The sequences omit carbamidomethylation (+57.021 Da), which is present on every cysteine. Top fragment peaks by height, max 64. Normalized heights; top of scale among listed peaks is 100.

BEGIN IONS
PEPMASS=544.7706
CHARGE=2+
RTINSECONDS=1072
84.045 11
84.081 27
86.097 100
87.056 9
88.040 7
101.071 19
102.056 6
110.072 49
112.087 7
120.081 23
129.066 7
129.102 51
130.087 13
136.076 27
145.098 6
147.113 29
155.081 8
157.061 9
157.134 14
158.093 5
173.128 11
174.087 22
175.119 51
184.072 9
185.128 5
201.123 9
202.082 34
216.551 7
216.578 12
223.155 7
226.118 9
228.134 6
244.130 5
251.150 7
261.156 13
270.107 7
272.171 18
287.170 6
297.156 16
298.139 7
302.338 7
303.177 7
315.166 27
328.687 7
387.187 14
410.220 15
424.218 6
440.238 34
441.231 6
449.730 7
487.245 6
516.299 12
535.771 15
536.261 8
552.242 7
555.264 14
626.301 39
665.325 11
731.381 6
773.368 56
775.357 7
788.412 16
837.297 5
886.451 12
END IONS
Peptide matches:
1. NSLFADHQR at M+1 - 0.90
2. HGDELIYNK - 0.05
Calculated mass: 1086.5207 Da | Intensity explained: 59% | Order not shown by the fragments: none
Fragment assignments under the best match:
mz,ion
175.119,y1
303.177,y2
440.238,y3
555.264,y4
626.301,y5
773.368,y6
387.187,y6 2+
886.451,y7
487.245,y8 2+
202.082,b2
315.166,b3
158.093,y1-NH3
184.072,b2-H2O
297.156,b3-H2O
298.139,b3-NH3
87.056,a1
174.087,a2
287.170,a3
173.128,int SL-CO
201.123,int SL
84.045,imm Q-NH3
86.097,imm L/I
88.040,imm D
101.071,imm Q
110.072,imm H
112.087,imm R-NH3
120.081,imm F

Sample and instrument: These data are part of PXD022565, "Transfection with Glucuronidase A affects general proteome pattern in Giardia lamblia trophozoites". Organism: Giardia duodenalis assemblage B. Recorded for this sample: strain: WBC6; material: trophozoites; genotype: wild type (untransfected); medium: modified TYI-S-33. Protease for the digest: trypsin. Acquired on Q Exactive HF with HCD.